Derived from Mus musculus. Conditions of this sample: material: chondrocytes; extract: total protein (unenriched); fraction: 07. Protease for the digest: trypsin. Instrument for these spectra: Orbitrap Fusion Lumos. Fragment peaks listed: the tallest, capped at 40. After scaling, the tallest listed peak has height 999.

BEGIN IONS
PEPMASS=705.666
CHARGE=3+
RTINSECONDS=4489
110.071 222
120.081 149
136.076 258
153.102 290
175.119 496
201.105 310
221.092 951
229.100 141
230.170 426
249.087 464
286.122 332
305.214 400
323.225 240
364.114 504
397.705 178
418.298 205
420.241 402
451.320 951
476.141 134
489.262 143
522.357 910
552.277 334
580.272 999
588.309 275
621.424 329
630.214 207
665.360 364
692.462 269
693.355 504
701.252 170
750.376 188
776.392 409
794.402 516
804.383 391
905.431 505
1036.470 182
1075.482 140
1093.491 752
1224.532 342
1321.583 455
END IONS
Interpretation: (+304.21)-DC(+57.02)LTPMGMTSENVAER
P(correct): 0.99
Next best: none
Molecular formula: C79[13C]7H144N22[15N]2O31S3
Theoretical neutral mass: 2113.9767 Da
Share of listed intensity explained: 53%
Bonds covered: 11 of 15
Protein: 3-ketoacyl-CoA thiolase A, peroxisomal (Acaa1a, Q921H8)
Residues: 176-191
Organism: Mus musculus
Measured neutral mass: 2113.976 Da
Order not fixed by the main ion series: S10-E11, N12-E15
Interpreted peaks: y1 at 175.119 | y5 at 588.309 | y7 at 804.383 | y8 at 905.431 | y9 at 1036.470 | y10 at 1093.491 | y11 at 1224.532 | y12 at 1321.583 | b1 at 420.241 | b2 at 580.272 | b3 at 693.355 | b4 at 794.402 | y10-H2O at 1075.482 | b4-H2O at 776.392 | a2 at 552.277 | a3 at 665.360 | internal-PM-CO at 201.105 | internal-PM at 229.100 | internal-PMG at 286.122 | cleaved tag at 305.214